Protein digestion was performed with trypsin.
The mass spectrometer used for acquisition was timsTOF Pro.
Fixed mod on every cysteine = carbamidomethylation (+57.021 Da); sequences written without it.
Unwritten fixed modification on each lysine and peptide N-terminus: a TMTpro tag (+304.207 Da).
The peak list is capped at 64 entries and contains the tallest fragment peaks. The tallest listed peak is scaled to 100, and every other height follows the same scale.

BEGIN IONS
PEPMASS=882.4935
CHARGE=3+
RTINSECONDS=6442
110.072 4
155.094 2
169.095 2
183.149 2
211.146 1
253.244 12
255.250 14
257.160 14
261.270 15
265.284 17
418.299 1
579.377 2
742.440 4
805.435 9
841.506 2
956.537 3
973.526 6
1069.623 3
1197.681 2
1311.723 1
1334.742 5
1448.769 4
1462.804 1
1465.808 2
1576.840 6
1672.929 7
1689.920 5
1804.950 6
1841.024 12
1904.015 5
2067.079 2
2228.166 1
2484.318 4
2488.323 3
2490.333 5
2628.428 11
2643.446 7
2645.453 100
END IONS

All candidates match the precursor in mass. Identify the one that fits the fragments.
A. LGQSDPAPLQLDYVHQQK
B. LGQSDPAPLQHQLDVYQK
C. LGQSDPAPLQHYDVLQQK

B fits best. Tally of matched b and y ions: 11 for A, 21 for B and 13 for C.

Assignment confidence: secure
Ions assigned: y2 (579.377) | y3 (742.440) | y4 (841.506) | y5 (956.537) | y6 (1069.623) | y7 (1197.681) | y8 (1334.742) | y9 (1462.804) | y11 (1672.929) | y13 (1841.024) | y17 (2228.166) | b1 (418.299) | b5 (805.435) | b7 (973.526) | b10 (1311.723) | b11 (1448.769) | b12 (1576.840) | b13 (1689.920) | b14 (1804.950) | b15 (1904.015) | b16 (2067.079) | p (2645.453) | H immonium (110.072)